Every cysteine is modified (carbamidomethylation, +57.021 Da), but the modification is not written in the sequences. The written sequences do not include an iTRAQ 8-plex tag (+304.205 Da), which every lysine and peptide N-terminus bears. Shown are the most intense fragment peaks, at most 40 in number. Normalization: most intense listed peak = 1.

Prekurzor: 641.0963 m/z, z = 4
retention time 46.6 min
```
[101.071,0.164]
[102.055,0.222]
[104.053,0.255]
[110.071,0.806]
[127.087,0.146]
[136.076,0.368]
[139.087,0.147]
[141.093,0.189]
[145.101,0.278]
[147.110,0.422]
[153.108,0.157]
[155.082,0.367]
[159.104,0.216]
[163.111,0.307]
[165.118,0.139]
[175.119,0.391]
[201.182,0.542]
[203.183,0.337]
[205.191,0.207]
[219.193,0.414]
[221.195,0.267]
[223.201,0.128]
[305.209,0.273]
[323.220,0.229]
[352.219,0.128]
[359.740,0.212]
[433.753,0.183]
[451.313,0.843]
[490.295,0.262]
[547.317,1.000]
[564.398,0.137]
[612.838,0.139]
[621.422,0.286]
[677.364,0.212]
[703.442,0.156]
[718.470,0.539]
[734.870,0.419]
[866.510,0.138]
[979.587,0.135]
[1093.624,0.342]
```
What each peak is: 102.055 [imm. E]; 104.053 [imm. M]; 127.087 [internal PG-CO]; 136.076 [imm. Y]; 155.082 [internal PG]; 305.209 [tag ion]; 352.219 [b3++]; 359.740 [y4++]; 433.753 [b4++]; 451.313 [y1+]; 490.295 [b5++]; 547.317 [b6++]; 564.398 [y2+]; 612.838 [b7++]; 621.422 [y3+]; 677.364 [b8++]; 703.442 [b3+]; 718.470 [y4+]; 734.870 [b9++]; 866.510 [b4+]; 979.587 [b5+]; 1093.624 [b6+]
Interpretation: RLEYLNMEDNNFPGIK (prob. 99%)
Mods: only the fixed ones; Molecular formula: C100[13C]14H181N29[15N]2O33S; Theoretical neutral mass: 2560.3569 Da; Bond coverage: 11 of 15; Neutral mass: 2560.356 Da; Residues whose order the peaks leave open: R1-E3, N10-F12

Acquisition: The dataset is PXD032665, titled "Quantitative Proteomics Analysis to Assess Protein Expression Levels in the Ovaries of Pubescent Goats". Species of origin: Capra hircus. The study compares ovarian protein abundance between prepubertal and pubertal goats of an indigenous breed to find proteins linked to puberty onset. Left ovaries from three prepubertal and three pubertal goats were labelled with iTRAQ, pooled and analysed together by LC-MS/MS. Experimental condition: strain: Anhui white goat; material: ovary; itraq mix: prepubertal and pubertal ovaries. The proteins were cleaved with trypsin. Data were collected on Q Exactive HF.